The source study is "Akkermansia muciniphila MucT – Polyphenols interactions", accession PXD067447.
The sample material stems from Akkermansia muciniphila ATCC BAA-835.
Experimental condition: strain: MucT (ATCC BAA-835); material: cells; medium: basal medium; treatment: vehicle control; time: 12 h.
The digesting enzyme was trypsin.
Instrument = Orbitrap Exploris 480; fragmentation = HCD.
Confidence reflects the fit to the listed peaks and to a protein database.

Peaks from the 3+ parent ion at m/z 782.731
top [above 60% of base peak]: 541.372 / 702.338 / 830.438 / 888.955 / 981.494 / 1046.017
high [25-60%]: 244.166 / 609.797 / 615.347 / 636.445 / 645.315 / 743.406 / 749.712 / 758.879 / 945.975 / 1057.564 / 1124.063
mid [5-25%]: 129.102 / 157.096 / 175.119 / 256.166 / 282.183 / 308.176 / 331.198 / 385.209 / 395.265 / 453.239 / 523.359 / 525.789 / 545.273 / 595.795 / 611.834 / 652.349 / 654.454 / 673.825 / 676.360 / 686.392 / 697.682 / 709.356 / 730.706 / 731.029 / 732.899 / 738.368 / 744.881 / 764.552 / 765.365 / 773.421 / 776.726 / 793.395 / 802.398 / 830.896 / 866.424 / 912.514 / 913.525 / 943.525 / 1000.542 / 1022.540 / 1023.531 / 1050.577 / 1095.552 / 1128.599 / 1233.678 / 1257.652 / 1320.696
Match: VGVEANPRHEEAGGLSGAPLTER, 99%
PTMs: none
Elemental formula: C98H160N32O35
Matched intensity: 66%
Stretches of unproven order: P7-E10, G17-A18, P19-E22
Peaks accounted for:
129.102,a2
157.096,b2
175.119,y1
256.166,b3
282.183,internal APL
308.176,y5^2+
385.209,b4
545.273,b10^2+
609.797,b11^2+
615.347,y5
645.315,b12^2+
673.825,b13^2+
697.682,y20^3+
702.338,b14^2+
730.706,y21^3+
743.406,y7
749.712,y22^3+
758.879,b15^2+
776.726,parent-18^3+
793.395,b16-18^2+
802.398,b16^2+
830.438,y8
866.424,b18^2+
888.955,y17^2+
943.525,y9
945.975,y18^2+
981.494,y19^2+
1000.542,y10
1046.017,y20^2+
1057.564,y11
1095.552,y21^2+
1124.063,y22^2+
1128.599,y12
1257.652,y13